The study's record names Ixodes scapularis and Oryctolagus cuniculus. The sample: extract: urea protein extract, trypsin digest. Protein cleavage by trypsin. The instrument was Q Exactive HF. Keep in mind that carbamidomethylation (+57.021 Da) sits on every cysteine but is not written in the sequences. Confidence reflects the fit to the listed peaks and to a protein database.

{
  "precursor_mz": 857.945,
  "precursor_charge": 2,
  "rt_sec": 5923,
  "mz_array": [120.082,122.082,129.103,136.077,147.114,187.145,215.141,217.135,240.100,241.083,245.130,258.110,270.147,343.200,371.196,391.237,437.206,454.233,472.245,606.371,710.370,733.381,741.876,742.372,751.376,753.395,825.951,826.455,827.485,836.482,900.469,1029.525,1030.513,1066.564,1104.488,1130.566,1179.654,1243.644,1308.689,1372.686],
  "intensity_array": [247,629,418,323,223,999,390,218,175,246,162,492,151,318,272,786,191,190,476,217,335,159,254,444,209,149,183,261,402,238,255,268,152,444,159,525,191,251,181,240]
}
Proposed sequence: TIQELTEFM[Oxidation]SKPFK, 99%
Mods: oxidation on M9
Chemical formula: C78H123N17O24S
Calculated mass: 1713.8648 Da
Neutral mass: 1713.875 Da
Residues whose order the peaks leave open: T1-I2, S10-K11, P12-F13
Peak labels:
| m/z | ion |
|---|---|
| 147.11 | y1 |
| 391.24 | y3 |
| 606.37 | y5 |
| 753.40 | y6 |
| 900.47 | y7 |
| 1029.53 | y8 |
| 1130.57 | y9 |
| 1243.64 | y10 |
| 1372.69 | y11 |
| 215.14 | b2 |
| 343.20 | b3 |
| 472.25 | b4 |
| 129.10 | y1-18 |
| 1066.56 | y9-64 |
| 1179.65 | y10-64 |
| 1308.69 | y11-64 |
| 741.88 | y12-18^2 |
| 742.37 | y12-17^2 |
| 454.23 | b4-18 |
| 187.15 | a2 |
| 825.95 | parent-64^2 |
| 217.14 | internal PF-28 |
| 240.10 | internal QE-18 |
| 245.13 | internal PF |
| 258.11 | internal QE |
| 371.20 | internal IQE |
| 120.08 | Imm-F |
| 826.46 | parent-64^2 iso1 |